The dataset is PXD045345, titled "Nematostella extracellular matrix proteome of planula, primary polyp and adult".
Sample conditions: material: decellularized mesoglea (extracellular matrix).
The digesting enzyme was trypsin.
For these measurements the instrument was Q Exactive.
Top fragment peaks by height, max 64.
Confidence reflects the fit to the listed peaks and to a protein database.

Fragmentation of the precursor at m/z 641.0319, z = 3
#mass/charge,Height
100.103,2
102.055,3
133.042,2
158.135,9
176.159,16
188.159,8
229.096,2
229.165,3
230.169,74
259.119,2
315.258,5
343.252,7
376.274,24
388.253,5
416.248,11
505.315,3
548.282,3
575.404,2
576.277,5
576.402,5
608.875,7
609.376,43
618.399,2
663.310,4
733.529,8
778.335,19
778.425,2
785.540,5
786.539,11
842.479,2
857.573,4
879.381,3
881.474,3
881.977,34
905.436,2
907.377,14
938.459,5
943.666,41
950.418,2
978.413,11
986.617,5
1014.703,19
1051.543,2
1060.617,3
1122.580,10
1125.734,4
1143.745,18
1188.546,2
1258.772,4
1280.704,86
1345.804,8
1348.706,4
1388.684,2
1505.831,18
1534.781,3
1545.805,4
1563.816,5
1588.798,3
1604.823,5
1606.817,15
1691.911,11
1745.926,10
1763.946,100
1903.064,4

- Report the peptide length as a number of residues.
  10 residues long.

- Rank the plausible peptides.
    (tmt)-WC(cam)SDEAPIK(tmt)K(tmt) [firm]

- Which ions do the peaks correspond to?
  imm. E	102.055
imm. C(cam)	133.042
tag ion	230.169
y1	376.274
a1	388.253
b1	416.248
a2	548.282
b2	576.277
b3	663.310
y2	733.529
b4	778.335
a5	879.381
b5	907.377
y4	943.666
a6	950.418
b6	978.413
y5	1014.703
y6-H2O	1125.734
y6	1143.745
b8	1188.546
y7	1258.772
y8	1345.804
y9	1505.831
b9	1545.805

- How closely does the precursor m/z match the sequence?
  The expected m/z is 641.0322, making the error -0.5 ppm.

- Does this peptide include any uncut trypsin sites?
  1 found, after K9.

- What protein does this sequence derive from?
  ADF-H domain-containing protein (NEMVEDRAFT_v1g236760, A7RYS8), residues 106 to 115.

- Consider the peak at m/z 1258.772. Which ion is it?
  The annotation at m/z 1258.772 is y7, which stands for the last 7 residues (DEAPIKK), charge 1+.